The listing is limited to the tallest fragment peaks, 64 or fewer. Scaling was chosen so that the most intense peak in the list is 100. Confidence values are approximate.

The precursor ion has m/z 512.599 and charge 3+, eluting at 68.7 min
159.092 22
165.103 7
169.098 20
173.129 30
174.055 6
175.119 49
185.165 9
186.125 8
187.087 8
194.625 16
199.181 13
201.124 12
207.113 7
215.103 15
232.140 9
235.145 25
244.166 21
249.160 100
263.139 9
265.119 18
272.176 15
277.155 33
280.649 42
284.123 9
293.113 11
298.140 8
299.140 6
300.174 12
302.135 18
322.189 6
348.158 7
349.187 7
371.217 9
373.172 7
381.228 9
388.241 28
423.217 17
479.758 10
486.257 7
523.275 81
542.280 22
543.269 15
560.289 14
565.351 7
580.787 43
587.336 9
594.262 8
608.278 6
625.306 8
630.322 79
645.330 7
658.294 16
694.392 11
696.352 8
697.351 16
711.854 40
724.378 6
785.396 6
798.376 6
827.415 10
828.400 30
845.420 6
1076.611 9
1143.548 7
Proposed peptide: IYVDSIGLDGDGRR
ID confidence: high
Elemental formula: C65H106N20O23; Calculated monoisotopic mass: 1534.7740 Da; Intensity explained: 70%; Bond coverage: 9 of 13; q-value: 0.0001; Precursor neutral mass: 1534.775 Da; Residues whose order the peaks leave open: G7-D9, G10-D11, G12-R13
Identified fragments:
  173.129 int. SI-CO
  175.119 y1
  194.625 y3^2
  201.124 int. SI
  215.103 int. VD
  235.145 int. YV-CO
  249.160 a2
  263.139 int. YV
  277.155 b2
  280.649 y5^2
  284.123 int. VDS-H2O
  302.135 int. VDS
  371.217 y3-NH3
  373.172 int. DSIG
  388.241 y3
  423.217 y8^2
  479.758 y9^2
  523.275 y10^2
  542.280 y5-H2O
  543.269 y5-NH3
  560.289 y5
  580.787 y11^2
  630.322 y12^2
  658.294 y6-NH3
  711.854 y13^2
  827.415 y8-H2O
  828.400 y8-NH3
  845.420 y8
  1143.548 y11-NH3

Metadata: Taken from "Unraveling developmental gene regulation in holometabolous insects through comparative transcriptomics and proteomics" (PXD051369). The material is from Bombyx mori. Sample conditions: material: whole animal; time: egg, freshly laid (white); stage: egg. The peptides result from digestion with trypsin. Fragmentation: HCD; instrument: Orbitrap Exploris 480.